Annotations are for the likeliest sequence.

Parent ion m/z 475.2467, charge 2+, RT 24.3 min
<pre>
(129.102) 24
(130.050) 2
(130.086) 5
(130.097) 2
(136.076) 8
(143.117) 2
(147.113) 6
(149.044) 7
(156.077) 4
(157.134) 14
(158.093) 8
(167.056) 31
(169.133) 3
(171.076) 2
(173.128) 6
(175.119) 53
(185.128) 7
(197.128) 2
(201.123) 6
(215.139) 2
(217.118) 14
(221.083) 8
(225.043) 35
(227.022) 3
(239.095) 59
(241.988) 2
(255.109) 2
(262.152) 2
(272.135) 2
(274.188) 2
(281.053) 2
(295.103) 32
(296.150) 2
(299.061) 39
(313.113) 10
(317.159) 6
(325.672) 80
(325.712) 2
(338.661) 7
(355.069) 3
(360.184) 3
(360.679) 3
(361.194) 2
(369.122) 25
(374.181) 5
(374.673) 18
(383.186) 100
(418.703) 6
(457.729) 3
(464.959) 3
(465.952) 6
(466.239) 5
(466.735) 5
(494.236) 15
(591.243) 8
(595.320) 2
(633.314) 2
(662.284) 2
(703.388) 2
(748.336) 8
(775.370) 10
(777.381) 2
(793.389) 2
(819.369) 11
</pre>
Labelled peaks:
mz,ion
175.119,y1 +R
494.236,y3 +W[Dioxidation]T
325.672,y4++ +R
775.370,b6
158.093,y1-NH3
633.314,y4-NH3
317.159,y4-NH3++
466.239,prec-H2O++
466.735,prec-NH3++
Rank 1: EGIRW[Dioxidation]TR
Probability: 80%
Measured neutral mass: 948.479 Da

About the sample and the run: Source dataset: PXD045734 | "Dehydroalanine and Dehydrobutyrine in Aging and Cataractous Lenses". Sample from Homo sapiens. The sample: material: lens fiber cells; extract: urea-insoluble fraction; lens region: cortex. Digestion of the proteins employed trypsin. The measurements used Q Exactive as the mass spectrometer and HCD for fragmentation.